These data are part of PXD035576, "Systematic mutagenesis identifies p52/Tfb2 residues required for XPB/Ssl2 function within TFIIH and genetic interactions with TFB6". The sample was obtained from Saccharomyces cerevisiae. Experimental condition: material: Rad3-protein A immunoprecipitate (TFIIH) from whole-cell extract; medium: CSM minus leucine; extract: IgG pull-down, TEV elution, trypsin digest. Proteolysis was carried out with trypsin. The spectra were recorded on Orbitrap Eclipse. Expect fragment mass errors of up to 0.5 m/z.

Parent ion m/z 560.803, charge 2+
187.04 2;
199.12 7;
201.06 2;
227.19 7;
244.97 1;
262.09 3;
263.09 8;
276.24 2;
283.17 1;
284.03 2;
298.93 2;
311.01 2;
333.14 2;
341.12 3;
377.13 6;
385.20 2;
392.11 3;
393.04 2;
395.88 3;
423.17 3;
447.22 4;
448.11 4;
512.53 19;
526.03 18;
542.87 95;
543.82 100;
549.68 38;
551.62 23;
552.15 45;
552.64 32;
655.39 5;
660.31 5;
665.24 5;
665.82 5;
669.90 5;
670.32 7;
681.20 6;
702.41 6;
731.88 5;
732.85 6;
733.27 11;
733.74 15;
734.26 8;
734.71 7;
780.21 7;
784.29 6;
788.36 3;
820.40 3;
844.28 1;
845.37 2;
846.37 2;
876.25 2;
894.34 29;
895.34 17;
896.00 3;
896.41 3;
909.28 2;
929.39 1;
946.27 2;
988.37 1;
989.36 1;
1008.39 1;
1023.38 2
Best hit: LLNDIEFTR - near certain, 99%
Modified residues: none
Protein match: Endopolyphosphatase (PPN1, Q04119)
Position in protein: 63-71
Protein's organism: Saccharomyces cerevisiae
Neutral mass: 1119.591 Da
Assigned peaks:
199.12 a2
227.19 b2
276.24 y2
333.14 y5 2+
341.12 b3
423.17 y3
551.62 prec-H2O 2+
665.24 y5
670.32 a6
681.20 b6-NH3
780.21 y6
845.37 b7
894.34 y7
895.34 y7 13C